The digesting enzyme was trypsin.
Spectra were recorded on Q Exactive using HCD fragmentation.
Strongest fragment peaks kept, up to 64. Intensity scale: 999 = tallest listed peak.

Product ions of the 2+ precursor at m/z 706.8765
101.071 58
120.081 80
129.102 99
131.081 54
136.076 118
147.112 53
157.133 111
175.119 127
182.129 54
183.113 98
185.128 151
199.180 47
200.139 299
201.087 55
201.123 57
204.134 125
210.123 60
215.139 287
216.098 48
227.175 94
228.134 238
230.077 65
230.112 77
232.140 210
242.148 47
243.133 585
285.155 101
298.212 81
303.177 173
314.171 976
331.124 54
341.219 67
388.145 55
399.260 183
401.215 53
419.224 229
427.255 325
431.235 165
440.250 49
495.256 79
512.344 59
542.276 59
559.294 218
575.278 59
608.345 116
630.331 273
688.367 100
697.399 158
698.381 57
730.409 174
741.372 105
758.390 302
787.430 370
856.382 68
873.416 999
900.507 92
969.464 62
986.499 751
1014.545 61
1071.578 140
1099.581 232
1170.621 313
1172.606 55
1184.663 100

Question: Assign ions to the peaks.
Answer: 873.416 y8, 314.171 b3, 986.499 y9, 243.133 b2, 427.255 b4, 1170.621 y11, 758.390 y7, 215.139 a2, 630.331 y6, 1099.581 y10, 559.294 y5, 232.140 y2, 399.260 a4, 303.177 y3, 431.235 y4, 185.128 int(AL), 175.119 y1, 157.133 int(AL-CO), 227.175 int(LL), 298.212 int(ALL), 856.382 y8-NH3, 101.071 imm(Q), 201.087 int(EA), 199.180 int(LL-CO)

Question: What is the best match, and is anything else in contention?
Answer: LEALLDQAQQAGR
Assignment confidence: 99%

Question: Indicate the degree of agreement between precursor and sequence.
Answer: The mass error is -2.5 ppm, as the calculated m/z is 706.8782.